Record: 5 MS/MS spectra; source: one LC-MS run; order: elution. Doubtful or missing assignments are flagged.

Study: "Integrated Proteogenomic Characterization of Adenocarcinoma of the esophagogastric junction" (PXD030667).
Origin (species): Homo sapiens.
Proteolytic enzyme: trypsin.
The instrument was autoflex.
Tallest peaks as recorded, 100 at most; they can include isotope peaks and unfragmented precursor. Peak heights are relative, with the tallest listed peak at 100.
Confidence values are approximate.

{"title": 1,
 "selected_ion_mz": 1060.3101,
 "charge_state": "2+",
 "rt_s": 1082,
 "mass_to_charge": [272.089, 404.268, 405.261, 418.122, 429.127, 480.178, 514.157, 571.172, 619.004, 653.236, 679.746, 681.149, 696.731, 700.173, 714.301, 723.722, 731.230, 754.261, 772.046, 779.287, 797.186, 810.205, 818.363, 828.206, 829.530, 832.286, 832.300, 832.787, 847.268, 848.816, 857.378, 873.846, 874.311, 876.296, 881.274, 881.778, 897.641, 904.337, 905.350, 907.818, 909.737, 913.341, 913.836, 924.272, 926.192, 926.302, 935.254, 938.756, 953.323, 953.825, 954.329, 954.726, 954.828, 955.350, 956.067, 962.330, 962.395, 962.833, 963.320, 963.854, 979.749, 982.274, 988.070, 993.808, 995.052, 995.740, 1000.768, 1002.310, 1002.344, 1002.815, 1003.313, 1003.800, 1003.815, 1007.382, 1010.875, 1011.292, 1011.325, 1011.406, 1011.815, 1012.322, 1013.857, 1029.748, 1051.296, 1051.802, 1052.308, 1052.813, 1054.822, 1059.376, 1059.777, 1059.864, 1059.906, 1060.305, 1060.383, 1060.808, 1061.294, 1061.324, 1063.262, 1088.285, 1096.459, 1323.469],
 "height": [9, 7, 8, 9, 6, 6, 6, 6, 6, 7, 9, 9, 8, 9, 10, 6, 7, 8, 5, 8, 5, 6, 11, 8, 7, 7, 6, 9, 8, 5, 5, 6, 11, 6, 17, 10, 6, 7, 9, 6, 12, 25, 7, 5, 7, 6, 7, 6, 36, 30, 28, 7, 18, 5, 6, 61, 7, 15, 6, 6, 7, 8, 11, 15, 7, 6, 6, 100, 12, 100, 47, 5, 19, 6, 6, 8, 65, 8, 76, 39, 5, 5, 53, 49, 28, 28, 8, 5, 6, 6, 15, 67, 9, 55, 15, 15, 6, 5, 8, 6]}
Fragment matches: -
Top hit: unknown
Neutral mass: 2118.606 Da

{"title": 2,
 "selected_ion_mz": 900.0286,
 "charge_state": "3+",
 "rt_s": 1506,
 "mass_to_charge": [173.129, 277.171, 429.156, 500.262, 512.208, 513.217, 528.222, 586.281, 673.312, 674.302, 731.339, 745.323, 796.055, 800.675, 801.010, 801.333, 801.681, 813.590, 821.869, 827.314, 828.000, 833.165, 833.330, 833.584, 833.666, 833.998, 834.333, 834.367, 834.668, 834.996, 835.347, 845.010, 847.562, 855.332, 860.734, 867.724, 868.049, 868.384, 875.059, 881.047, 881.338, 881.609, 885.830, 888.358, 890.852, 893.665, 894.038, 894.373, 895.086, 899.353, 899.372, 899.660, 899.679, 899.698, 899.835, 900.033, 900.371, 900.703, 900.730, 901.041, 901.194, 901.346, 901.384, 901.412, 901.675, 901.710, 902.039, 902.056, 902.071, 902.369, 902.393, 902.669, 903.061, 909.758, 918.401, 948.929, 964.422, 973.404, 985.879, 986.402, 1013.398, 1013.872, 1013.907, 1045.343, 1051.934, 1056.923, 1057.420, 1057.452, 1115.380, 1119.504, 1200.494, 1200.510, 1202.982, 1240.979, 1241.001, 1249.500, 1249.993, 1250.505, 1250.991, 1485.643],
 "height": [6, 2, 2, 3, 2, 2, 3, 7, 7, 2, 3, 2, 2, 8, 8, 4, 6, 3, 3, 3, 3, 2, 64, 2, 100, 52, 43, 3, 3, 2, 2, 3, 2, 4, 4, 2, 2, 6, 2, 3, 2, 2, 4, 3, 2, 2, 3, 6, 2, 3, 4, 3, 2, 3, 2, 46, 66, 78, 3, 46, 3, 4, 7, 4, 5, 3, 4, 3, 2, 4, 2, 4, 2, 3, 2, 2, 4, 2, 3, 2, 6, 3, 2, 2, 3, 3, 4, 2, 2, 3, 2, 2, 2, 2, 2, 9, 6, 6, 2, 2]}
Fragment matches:
173.129 a2+
528.222 y11++
586.281 b6+
673.312 b7+
833.330 y25+++
833.666 y25+++ 13C
833.998 y25+++ 13C2
834.333 y25+++ 13C3
890.852 b17++
894.038 precursor-H2O+++
894.373 precursor-NH3+++
900.033 precursor+++
900.371 precursor+++ 13C
900.703 precursor+++ 13C2
901.041 precursor+++ 13C3
918.401 y10+
964.422 y20-H3PO4++
1013.398 y20++
1013.907 y20++ 13C
1056.923 y21++
1057.420 y21++ 13C
1200.510 y25-H3PO4++
1240.979 y25-NH3++
1249.500 y25++
1249.993 y25++ 13C
1250.505 y25++ 13C2
Top hit: SIPNSSSGPYGSQDS[Phospho]VHSSPEDGGGGR [55%]; else SIPNSSSGPYGS[Phospho]QDSVHSSPEDGGGGR [20%]
Neutral mass: 2697.064 Da

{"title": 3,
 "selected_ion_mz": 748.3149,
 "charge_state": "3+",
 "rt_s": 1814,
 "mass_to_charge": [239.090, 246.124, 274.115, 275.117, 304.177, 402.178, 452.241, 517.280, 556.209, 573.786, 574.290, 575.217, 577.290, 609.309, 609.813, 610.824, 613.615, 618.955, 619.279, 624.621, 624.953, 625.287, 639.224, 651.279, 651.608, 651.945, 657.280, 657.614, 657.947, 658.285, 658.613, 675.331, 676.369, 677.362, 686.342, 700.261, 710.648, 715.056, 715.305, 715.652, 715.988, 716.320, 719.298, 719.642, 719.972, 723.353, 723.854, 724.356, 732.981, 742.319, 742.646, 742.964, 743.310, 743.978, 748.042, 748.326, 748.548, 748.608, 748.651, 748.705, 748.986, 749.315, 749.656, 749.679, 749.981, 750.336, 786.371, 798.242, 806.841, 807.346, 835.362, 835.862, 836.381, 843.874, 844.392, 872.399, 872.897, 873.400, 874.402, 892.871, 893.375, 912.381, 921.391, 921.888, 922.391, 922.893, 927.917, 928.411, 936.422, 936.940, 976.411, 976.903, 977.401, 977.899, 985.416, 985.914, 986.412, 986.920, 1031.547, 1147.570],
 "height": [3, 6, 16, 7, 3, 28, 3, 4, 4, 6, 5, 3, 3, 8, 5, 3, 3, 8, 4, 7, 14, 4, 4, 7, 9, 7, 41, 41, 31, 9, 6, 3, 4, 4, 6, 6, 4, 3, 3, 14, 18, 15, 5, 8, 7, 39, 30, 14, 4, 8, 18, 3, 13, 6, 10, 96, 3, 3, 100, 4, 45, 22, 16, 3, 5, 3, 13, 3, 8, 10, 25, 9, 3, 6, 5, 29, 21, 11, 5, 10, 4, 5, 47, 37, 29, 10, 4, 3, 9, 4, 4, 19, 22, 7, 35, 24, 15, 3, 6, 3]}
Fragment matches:
246.124 a2+
274.115 b2+
275.117 b2+ 13C
402.178 b3+
452.241 y8++
556.209 b5-H2O+
573.786 y11++
574.290 y11++ 13C
577.290 y4+
609.309 y12++
609.813 y12++ 13C
657.280 y19+++
657.614 y19+++ 13C
657.947 y19+++ 13C2
658.285 y19+++ 13C3
676.369 y5+
700.261 b7-H3PO4+
715.652 precursor-H3PO4+++
715.988 precursor-H3PO4+++ 13C
716.320 precursor-H3PO4+++ 13C2
723.353 y14++
723.854 y14++ 13C
724.356 y14++ 13C2
742.319 precursor-H2O+++
742.646 precursor-NH3+++
786.371 y16-H3PO4++
798.242 b7+
806.841 y15++
807.346 y15++ 13C
835.362 y16++
835.862 y16++ 13C
843.874 y17-H3PO4++
872.399 y18-H3PO4++
872.897 y18-H3PO4++ 13C
873.400 y18-H3PO4++ 13C2
892.871 y17++
893.375 y17++ 13C
912.381 y18-H2O++
921.391 y18++
921.888 y18++ 13C
922.391 y18++ 13C2
922.893 y18++ 13C3
936.422 y19-H3PO4++
976.411 y19-H2O++
976.903 y19-NH3++
977.401 y19-NH3++ 13C
977.899 y19-NH3++ 13C2
985.416 y19++
985.914 y19++ 13C
986.412 y19++ 13C2
986.920 y19++ 13C3
1031.547 y10+
Top hit: SWQGDGS[Phospho]PMAN[Deamidated]GAGAVVHHQR [40%]
Neutral mass: 2241.923 Da

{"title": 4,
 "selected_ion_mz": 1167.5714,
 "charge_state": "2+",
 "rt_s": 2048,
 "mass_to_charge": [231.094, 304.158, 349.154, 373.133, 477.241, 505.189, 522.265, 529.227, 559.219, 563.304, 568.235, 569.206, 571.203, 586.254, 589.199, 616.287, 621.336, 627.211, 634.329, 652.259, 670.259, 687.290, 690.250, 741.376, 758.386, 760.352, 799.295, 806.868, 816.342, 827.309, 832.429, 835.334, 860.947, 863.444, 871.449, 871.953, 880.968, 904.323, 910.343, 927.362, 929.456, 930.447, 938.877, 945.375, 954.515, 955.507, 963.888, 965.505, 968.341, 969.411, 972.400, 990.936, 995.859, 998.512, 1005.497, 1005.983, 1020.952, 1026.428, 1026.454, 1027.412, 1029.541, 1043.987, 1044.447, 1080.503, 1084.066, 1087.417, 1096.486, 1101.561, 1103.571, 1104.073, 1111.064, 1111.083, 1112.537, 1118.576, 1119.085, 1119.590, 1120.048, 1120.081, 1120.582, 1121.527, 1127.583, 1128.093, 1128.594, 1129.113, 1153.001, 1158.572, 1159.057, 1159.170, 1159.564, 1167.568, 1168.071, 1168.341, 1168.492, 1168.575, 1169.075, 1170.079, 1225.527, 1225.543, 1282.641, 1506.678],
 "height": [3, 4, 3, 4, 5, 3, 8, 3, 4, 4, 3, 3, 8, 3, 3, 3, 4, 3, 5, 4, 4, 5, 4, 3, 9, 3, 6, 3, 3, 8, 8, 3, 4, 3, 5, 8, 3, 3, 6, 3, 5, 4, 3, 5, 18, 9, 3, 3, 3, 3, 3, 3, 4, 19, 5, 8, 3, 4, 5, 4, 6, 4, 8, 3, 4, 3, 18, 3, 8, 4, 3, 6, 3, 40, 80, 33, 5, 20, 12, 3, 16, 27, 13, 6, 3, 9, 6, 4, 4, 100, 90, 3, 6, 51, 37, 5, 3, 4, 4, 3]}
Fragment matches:
304.158 y2+
477.241 b6-H2O+
522.265 y4+
621.336 y5+
741.376 y6-NH3+
758.386 y6+
871.449 y16-H3PO4++
871.953 y16-H3PO4++ 13C
954.515 y8+
955.507 y18-H3PO4++
1029.541 b11+
1080.503 b21++
1118.576 precursor-H3PO4++
1119.085 precursor-H3PO4++ 13C
1119.590 precursor-H3PO4++ 13C2
1121.527 y9+
1158.572 precursor-H2O++
1159.057 precursor-NH3++
1159.564 precursor-NH3++ 13C
1167.568 precursor++
1168.071 precursor++ 13C
1168.575 precursor++ 13C2
1169.075 precursor++ 13C3
1282.641 b14-H3PO4+
Top hit: PAASPAPPPSRPSS[Phospho]PVHVAFER [80%]; else PAASPAPPPSRPS[Phospho]SPVHVAFER [5%]
Source protein: Mitogen-activated protein kinase kinase kinase 21 (MAP3K21, Q5TCX8); Organism: Homo sapiens; Neutral mass: 2333.128 Da

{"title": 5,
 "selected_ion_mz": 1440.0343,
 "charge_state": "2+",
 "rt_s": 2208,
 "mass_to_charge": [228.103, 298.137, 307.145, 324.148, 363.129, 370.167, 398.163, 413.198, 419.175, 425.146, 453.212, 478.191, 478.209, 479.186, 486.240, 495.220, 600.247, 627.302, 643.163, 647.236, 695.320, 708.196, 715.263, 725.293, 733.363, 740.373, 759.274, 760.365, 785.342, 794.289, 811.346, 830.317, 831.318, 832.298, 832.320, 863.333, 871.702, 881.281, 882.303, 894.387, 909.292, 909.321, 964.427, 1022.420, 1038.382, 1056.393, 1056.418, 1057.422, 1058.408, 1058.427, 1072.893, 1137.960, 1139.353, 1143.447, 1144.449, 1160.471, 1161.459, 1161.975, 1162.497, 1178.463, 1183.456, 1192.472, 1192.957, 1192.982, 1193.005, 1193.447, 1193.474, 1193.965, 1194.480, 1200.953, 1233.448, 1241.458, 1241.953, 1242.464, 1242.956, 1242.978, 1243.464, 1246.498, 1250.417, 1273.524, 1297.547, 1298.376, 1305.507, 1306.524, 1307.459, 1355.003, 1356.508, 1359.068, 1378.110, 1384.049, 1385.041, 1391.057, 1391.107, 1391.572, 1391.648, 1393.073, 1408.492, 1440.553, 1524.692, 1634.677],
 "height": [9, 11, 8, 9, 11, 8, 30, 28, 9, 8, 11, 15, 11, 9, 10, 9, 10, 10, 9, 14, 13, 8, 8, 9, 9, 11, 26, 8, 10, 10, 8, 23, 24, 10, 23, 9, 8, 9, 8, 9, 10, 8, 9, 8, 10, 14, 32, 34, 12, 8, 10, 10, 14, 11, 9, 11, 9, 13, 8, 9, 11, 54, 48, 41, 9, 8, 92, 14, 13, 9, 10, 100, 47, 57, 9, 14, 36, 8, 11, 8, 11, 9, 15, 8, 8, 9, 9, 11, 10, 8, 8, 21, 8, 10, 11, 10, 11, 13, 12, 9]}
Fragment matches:
298.137 internal-PEA
307.145 y2+
398.163 b4+
478.191 b5-NH3+
495.220 b5+
759.274 y5+
760.365 b8-H2O+
830.317 y6+
831.318 y6+ 13C
832.320 y6+ 13C2
909.321 y15-H3PO4++
964.427 b10+
1038.382 y8-H2O+
1056.418 y8+
1057.422 y8+ 13C
1058.427 y8+ 13C2
1143.447 y9+
1144.449 y9+ 13C
1162.497 b12-CH4SO+
1192.472 y21-H3PO4++
1192.957 y20++
1192.982 y21-H3PO4++ 13C
1193.474 y21-H3PO4++ 13C2
1241.458 y21++
1241.953 y21++ 13C
1242.464 y21++ 13C2
1242.956 y21++ 13C3
1305.507 y23-H3PO4++
1391.057 precursor-H3PO4++
Top hit: GNPEPPVSGEM[Oxidation]DDN[Deamidated]S[Phospho]LSPEAC[Carbamidomethyl]YEC[Carbamidomethyl]K [90%]
Source protein: Fibrillin-1 (FBN1, P35555); Organism: Homo sapiens; Neutral mass: 2878.054 Da